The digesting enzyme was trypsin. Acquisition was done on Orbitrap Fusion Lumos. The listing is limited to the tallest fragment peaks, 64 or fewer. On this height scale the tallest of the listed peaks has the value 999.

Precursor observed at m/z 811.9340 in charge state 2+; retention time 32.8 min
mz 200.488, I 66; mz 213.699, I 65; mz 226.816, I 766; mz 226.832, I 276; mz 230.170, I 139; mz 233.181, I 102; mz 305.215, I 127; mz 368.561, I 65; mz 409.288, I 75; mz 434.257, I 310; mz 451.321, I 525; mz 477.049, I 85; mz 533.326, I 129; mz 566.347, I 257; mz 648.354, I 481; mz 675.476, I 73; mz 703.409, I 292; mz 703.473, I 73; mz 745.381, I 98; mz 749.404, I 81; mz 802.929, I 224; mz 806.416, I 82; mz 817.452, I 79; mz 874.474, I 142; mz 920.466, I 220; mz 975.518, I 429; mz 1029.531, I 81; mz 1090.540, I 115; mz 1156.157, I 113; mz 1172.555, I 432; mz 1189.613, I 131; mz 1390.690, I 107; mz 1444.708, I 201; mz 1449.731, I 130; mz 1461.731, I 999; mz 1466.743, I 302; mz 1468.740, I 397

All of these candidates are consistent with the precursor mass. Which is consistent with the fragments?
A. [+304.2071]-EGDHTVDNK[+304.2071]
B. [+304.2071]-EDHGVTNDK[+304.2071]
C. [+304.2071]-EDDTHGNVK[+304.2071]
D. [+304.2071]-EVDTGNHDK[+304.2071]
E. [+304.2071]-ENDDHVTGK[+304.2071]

Final answer: D, [+304.2071]-EVDTGNHDK[+304.2071].

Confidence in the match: 99%
Peak assignments:
- y1, 451.321
- y2, 566.347
- y3, 703.409
- y4, 817.452
- y5, 874.474
- y6, 975.518
- y7, 1090.540
- y8, 1189.613
- b1, 434.257
- b2, 533.326
- b3, 648.354
- b4, 749.404
- b5, 806.416
- b6, 920.466
- b8, 1172.555
- prec-H2O++, 802.929
- tag ion, 305.215